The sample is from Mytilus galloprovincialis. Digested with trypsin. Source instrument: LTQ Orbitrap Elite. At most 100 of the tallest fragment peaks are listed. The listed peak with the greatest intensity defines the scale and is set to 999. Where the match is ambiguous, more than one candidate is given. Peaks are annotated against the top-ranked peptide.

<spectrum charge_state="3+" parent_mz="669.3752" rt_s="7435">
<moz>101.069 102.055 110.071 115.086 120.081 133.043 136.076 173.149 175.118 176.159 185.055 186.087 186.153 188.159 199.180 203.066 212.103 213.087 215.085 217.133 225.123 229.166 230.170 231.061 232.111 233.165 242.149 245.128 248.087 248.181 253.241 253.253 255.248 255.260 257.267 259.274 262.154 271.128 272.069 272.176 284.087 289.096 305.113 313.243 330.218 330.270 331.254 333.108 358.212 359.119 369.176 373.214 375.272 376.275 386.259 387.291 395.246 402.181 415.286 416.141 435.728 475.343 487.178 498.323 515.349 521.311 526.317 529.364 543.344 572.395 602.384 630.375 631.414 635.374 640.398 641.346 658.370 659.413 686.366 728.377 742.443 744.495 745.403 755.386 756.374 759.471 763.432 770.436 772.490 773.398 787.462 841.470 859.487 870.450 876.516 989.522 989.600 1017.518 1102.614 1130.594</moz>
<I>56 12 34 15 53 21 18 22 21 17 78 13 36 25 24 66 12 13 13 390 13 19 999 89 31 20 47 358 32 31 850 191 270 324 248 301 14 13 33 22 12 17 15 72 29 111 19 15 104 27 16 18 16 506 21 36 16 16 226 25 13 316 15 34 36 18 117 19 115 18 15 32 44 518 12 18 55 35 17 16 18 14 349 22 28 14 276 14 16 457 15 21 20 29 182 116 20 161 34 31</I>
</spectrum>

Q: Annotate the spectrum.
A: intact tag = 230.170, y3 = 635.374, y1 = 376.275, b5 = 773.398, a5 = 745.403, y2 = 475.343, y4 = 763.432, y5 = 876.516, b7 = 1017.518, a7 = 989.522, internal-QGK(tmt) = 543.344, internal-PFI = 358.212, b2 = 231.061, a2 = 203.066, imm(Q) = 101.069, internal-DQGK(tmt) = 658.370, imm(F) = 120.081, a8 = 1102.614, b8 = 1130.594, b6 = 870.450, b5-NH3 = 756.374, b3 = 359.119, b4 = 416.141, b5-H2O = 755.386, imm(C(cam)) = 133.043, y6 = 989.600, y5-NH3 = 859.487, internal-LQC(cam) = 402.181, internal-K(tmt)PF = 602.384, b6++ = 435.728, internal-QGK(tmt)P = 640.398

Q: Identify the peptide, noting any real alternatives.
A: DDQGK(tmt)PFILQC(cam)VK(tmt)
Est. probability: 0.99

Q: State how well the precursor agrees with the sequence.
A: From the calculated m/z, 669.3764, an error of -1.7 ppm follows.

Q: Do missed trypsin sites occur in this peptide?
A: No.

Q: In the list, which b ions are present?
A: b2, b3, b4, b5, b6, b7 and b8.

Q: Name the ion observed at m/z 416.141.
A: At m/z 416.141: b4, corresponding to the first 4 residues (DDQG), charge 1+.